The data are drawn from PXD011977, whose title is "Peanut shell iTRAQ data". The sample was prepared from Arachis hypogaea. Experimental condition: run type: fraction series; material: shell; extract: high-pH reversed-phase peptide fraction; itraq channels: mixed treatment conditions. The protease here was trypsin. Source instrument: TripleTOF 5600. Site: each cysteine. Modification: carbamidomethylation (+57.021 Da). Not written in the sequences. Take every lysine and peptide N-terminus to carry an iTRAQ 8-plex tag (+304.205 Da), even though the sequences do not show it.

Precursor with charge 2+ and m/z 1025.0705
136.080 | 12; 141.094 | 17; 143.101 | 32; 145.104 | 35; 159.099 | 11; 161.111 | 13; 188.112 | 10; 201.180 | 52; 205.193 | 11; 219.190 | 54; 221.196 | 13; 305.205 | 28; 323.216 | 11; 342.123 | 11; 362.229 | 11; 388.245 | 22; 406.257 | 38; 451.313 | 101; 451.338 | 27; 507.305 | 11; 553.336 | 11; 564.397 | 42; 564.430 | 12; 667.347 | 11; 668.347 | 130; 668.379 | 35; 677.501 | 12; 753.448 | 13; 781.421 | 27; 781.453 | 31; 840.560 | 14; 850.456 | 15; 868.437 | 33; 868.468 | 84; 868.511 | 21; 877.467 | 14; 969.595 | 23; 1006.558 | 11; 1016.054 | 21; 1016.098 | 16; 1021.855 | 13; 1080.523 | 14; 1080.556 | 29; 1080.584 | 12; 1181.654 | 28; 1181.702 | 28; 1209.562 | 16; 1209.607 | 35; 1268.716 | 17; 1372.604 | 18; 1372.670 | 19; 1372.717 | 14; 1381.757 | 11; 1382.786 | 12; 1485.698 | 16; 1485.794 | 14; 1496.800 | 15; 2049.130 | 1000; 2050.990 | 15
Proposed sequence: TFDLSPDEYILK (confidence 99%)
Modifications: only the fixed ones
Precursor mass error: -1.3 ppm
Organism: Arachis hypogaea
Neutral mass: 2048.126 Da
Residues the ladder does not order: P6-D7
Labelled peaks: parent (2049.130) | b3 (668.347) | y1 (451.313) | b5 (868.468) | y2 (564.397) | b1 (406.257) | b8 (1209.607) | b4 (781.453) | b7 (1080.556) | y7 (1181.654) | y5 (969.595) | parent-H2O 2+ (1016.054) | b9 (1372.670) | y8 (1268.716) | b5-H2O (850.456) | y10 (1496.800) | y4 (840.560) | a4 (753.448) | b2 (553.336)